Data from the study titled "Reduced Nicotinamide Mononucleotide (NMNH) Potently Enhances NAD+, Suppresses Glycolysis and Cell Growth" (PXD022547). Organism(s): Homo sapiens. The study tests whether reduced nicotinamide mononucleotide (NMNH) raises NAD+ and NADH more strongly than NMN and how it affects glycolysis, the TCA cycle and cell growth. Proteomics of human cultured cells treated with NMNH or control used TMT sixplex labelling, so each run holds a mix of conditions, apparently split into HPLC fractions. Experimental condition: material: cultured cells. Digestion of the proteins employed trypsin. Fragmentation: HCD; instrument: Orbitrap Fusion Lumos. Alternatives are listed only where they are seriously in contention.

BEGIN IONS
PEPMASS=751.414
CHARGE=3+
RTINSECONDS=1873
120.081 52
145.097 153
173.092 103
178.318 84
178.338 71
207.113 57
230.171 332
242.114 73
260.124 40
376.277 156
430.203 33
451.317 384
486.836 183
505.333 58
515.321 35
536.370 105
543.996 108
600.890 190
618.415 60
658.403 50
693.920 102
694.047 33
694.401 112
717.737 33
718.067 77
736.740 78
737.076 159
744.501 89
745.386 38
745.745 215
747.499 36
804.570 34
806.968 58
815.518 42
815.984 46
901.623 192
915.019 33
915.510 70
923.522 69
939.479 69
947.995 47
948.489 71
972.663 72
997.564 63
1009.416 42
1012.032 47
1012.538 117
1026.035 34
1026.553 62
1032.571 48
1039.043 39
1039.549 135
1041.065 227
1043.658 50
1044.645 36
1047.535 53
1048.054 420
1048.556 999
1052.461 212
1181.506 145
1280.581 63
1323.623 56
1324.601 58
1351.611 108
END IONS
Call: TASFSESRADEVAPAK[+229.1629]K[+229.1629] (prob. 0.99)
Modified residues: a TMT 6/10/11-plex tag on K16 and a TMT 6/10/11-plex tag on K17
Chemical formula: C92[13C]8H164N24[15N]2O32
Calculated monoisotopic mass: 2251.2214 Da
Matched intensity: 47%
Backbone bonds with an ion: 12 of 16
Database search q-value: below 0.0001
Neutral mass: 2251.220 Da
Matched peaks: 451.317 -> y4++ | 230.171 -> whole tag | 745.745 -> precursor-NH3+++ | 1052.461 -> b10 | 901.623 -> y4 | 600.890 -> y7++ | 486.836 -> y5++ | 376.277 -> y1 | 145.097 -> a2 | 1181.506 -> b11 | 1351.611 -> b13 | 536.370 -> y6++ | 173.092 -> b2 | 693.920 -> y9++ | 718.067 -> y16+++ M+1 | 242.114 -> b3-H2O | 972.663 -> y5 | 923.522 -> y13++ | 1280.581 -> b12 | 806.968 -> y11-NH3++ | 1323.623 -> a13 | 120.081 -> imm(F) | 658.403 -> y8++ | 260.124 -> b3 | 804.570 -> y3 | 717.737 -> y16+++ | 430.203 -> int SRAD | 915.019 -> y13-NH3++